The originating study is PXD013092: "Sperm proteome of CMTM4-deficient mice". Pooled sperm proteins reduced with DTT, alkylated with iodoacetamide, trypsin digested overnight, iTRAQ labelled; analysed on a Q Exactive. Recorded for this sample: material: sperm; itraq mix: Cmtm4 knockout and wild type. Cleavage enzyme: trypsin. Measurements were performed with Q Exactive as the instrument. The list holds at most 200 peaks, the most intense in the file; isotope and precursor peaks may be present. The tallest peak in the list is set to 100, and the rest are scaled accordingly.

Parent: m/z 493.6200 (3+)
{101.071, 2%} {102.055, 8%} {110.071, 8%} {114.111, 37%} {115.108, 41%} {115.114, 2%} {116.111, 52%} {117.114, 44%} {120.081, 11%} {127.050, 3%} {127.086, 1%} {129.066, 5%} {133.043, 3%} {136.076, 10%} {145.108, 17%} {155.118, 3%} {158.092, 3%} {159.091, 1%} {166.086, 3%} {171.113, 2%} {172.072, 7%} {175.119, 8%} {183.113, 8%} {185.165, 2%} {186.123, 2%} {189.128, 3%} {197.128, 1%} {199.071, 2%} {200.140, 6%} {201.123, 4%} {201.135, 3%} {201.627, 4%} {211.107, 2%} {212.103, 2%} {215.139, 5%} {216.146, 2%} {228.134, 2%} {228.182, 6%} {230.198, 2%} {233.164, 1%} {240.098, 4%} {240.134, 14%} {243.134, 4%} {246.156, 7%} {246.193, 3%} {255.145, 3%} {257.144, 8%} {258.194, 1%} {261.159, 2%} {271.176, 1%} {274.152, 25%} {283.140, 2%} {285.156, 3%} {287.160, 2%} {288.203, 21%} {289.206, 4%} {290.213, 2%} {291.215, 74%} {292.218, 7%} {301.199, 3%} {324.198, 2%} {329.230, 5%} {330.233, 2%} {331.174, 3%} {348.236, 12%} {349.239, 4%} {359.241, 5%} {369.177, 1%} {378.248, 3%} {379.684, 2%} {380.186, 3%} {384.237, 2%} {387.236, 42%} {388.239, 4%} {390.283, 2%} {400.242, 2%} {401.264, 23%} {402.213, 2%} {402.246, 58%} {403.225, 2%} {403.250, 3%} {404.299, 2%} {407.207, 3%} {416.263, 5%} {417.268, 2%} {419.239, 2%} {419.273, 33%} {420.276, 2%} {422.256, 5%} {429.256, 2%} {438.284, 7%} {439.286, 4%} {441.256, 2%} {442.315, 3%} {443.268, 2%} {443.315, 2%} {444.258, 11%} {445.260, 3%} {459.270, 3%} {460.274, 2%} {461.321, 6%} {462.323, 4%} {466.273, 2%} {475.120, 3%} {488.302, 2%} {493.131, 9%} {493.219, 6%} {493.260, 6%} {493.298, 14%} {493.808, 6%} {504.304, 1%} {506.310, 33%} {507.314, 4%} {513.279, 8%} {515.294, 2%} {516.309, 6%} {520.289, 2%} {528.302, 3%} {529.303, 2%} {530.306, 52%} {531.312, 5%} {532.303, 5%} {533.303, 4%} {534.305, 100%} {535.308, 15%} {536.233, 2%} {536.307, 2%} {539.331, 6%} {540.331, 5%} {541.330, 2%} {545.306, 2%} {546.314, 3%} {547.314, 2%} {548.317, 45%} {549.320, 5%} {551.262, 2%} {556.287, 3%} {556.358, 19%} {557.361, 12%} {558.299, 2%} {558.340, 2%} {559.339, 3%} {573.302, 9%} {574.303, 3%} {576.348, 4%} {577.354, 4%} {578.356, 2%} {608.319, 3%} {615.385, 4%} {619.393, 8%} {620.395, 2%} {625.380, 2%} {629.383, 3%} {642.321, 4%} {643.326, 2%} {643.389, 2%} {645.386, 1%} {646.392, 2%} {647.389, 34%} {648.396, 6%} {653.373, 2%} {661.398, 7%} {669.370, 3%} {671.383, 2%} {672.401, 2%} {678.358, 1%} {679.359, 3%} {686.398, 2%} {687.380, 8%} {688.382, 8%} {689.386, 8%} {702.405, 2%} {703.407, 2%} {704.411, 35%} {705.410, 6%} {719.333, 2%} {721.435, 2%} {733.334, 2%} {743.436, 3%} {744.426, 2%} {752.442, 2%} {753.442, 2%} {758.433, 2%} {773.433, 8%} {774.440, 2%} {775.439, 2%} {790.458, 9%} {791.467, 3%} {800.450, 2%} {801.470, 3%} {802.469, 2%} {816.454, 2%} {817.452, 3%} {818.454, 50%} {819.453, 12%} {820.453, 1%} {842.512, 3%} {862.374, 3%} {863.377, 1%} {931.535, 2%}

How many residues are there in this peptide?
The peptide has 10 residues.

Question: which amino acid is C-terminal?
Lysine [K].

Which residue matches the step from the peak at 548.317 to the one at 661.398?
The spacing comes out at 113.081. That corresponds to leucine or isoleucine (L/I), residue mass 113.084.

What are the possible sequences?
{"[iTRAQ4plex]-ELFLGNIEQK[iTRAQ4plex]": "99%"}

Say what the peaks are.
291.22  y1 +K[iTRAQ4plex]
419.27  y2 +Q
548.32  y3 +E
661.40  y4 +I
775.44  y5 +N
274.15  b1 +[iTRAQ4plex]-E
387.24  b2 +L
534.31  b3 +F
647.39  b4 +L
704.41  b5 +G
818.45  b6 +N
931.54  b7 +I
401.26  y2-H2O
402.25  y2-NH3
530.31  y3-H2O
643.39  y4-H2O
629.38  b4-H2O
686.40  b5-H2O
800.45  b6-H2O
246.16  a1
359.24  a2
506.31  a3
619.39  a4
790.46  a6
171.11  int(LG)
172.07  int(GN)
200.14  int(NI-CO)
215.14  int(IE-CO)
228.13  int(NI)
233.16  int(LF-CO)
243.13  int(IE)
261.16  int(LF)
285.16  int(LGN)
101.07  Q immonium
102.06  E immonium
120.08  F immonium
145.11  intact tag
114.11  reporter
115.11  reporter
115.11  reporter
116.11  reporter
117.11  reporter
292.22  y1+i
388.24  b2+i
403.25  y2-NH3+i
420.28  y2+i
507.31  a3+i
531.31  y3-H2O+i
535.31  b3+i
536.31  b3+2i
549.32  y3+i
620.40  a4+i
648.40  b4+i
705.41  b5+i
791.47  a6+i
819.45  b6+i
820.45  b6+2i

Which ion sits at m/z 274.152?
m/z 274.152 represents b1, namely the first residue (E), charge 1+.